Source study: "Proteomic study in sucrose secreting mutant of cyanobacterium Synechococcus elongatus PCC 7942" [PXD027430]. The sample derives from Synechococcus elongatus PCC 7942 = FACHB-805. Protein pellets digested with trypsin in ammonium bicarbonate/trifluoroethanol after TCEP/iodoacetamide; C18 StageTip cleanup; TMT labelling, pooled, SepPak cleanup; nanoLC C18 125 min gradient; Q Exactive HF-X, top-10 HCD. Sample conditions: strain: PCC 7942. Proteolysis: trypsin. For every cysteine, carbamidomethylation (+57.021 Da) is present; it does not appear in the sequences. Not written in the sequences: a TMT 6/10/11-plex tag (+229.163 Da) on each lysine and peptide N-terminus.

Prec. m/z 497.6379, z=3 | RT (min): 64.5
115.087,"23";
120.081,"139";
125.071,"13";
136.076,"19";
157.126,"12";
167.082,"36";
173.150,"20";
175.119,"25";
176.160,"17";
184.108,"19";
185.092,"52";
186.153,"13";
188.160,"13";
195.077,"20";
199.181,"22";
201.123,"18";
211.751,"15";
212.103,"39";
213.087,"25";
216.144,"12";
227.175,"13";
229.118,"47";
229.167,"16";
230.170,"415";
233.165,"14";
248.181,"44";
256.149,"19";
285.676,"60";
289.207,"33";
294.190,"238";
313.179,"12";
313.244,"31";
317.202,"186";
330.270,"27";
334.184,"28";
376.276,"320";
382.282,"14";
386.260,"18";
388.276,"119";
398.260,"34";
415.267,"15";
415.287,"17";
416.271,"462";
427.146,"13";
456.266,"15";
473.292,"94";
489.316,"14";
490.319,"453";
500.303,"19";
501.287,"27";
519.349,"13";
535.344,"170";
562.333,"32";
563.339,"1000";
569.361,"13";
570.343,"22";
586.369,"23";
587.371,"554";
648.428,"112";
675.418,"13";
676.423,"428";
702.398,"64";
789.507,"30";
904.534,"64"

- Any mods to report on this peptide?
  No modifications to list.

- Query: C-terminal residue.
  Lysine (K)

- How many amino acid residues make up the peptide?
  A total of 9 residues.

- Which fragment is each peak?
  376.276 (y1); 490.319 (y2); 587.371 (y3); 294.190 (y3^2+); 702.398 (y4); 317.202 (b1); 416.271 (b2); 563.339 (b3); 676.423 (b4); 789.507 (b5); 904.534 (b6); 473.292 (y2-17); 569.361 (y3-18); 570.343 (y3-17); 285.676 (y3-17^2+); 398.260 (b2-18); 289.207 (a1); 388.276 (a2); 535.344 (a3); 648.428 (a4); 184.108 (int PN-28); 185.092 (int DP-28); 199.181 (int II-28); 201.123 (int ID-28); 212.103 (int PN); 213.087 (int DP); 227.175 (int II); 229.118 (int ID); 120.081 (immonium F); 230.170 (whole tag)

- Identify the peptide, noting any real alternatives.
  {"SVFIIDPNK": "very strong"}

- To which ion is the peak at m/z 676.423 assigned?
  The peak at m/z 676.423 is the ion b4, which here means the first 4 residues (SVFI), charge 1+.